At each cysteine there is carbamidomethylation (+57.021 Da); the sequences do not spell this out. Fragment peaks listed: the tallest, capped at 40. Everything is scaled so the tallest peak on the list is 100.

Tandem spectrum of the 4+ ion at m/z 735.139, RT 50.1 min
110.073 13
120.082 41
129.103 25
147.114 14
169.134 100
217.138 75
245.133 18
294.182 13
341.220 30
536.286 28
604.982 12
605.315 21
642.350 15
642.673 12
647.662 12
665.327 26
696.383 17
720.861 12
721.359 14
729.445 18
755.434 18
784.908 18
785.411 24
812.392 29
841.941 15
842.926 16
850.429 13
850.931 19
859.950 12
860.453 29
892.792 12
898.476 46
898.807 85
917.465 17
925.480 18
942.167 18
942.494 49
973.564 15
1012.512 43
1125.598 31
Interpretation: LMSFRPIKMDAQEHKISLFEGANFK
Reliability: firm, 99%
Also possible: none found
Modifications: none; Calculated monoisotopic mass: 2936.5041 Da; Organism: Homo sapiens; Order taken from the database: L1-M2, S3-K8, A11-H14, G21-N23
Fragment annotation: [(110.073, "imm H"), (120.082, "imm F"), (129.103, "y(1)-H2O"), (147.114, "y(1)"), (217.138, "a(2)"), (245.133, "b(2)"), (294.182, "y(2)"), (536.286, "y(5)"), (604.982, "b(15)(3+)"), (605.315, "b(15)(3+) iso1"), (642.673, "b(16)(3+)"), (665.327, "y(6)"), (812.392, "y(7)"), (842.926, "b(14)(2+)"), (859.950, "y(15)(2+)"), (898.476, "y(23)(3+)"), (898.807, "y(23)(3+) iso1"), (917.465, "y(16)(2+)"), (925.480, "y(8)"), (973.564, "b(8)"), (1012.512, "y(9)"), (1125.598, "y(10)")]

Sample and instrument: This one is from Homo sapiens. The proteins underwent trypsin digestion. The data were collected using HCD fragmentation.